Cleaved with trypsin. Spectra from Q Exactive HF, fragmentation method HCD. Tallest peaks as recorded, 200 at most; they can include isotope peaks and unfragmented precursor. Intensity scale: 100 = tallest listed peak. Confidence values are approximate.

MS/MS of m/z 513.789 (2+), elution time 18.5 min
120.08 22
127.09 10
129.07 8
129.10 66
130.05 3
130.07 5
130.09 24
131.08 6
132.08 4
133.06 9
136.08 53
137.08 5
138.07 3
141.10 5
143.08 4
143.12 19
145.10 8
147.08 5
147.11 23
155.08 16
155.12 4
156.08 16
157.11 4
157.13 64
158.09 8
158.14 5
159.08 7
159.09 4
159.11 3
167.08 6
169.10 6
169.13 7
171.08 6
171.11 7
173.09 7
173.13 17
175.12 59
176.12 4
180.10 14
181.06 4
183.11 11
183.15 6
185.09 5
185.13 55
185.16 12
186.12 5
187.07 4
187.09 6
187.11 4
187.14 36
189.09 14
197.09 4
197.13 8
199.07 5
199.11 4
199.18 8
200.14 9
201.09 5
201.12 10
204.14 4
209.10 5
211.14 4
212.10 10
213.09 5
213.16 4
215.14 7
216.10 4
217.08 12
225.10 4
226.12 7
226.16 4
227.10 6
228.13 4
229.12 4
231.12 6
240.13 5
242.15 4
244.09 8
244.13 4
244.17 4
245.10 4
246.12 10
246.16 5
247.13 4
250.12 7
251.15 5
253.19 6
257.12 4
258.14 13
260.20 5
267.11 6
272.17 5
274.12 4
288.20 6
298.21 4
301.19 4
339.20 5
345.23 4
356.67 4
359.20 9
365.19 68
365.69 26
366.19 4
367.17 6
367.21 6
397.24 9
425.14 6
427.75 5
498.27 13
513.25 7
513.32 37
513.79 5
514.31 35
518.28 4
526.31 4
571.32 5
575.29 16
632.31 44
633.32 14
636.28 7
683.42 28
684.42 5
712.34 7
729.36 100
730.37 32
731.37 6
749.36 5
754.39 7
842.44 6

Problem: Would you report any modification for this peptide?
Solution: No modification to report.

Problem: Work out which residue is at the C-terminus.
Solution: Arginine [R].

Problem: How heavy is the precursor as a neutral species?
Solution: 1025.563 Da, obtained as 2 × (m/z − 1.00728).

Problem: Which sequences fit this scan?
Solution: AIIPGGGGTQR (0.99)

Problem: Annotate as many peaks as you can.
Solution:
157.11	y1-H2O
157.13	a2
158.09	y1-NH3
158.14	a2 isotope
175.12	y1
176.12	y1 isotope
185.13	b2
212.10	PGG internal
216.10	GGT internal
298.21	b3
356.67	y8-NH3++
365.19	y8++
365.69	y8++ isotope
366.19	y8++ 2nd isotope
513.79	p++
575.29	y6
632.31	y7
633.32	y7 isotope
712.34	y8-NH3
729.36	y8
730.37	y8 isotope
731.37	y8 2nd isotope

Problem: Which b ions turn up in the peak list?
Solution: b2 and b3.

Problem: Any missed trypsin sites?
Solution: No.

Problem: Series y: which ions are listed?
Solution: y1, y6, y7 and y8.

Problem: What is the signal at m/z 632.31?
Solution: m/z 632.31 is assigned as y7, that is, the last 7 residues (GGGGTQR), charge 1+.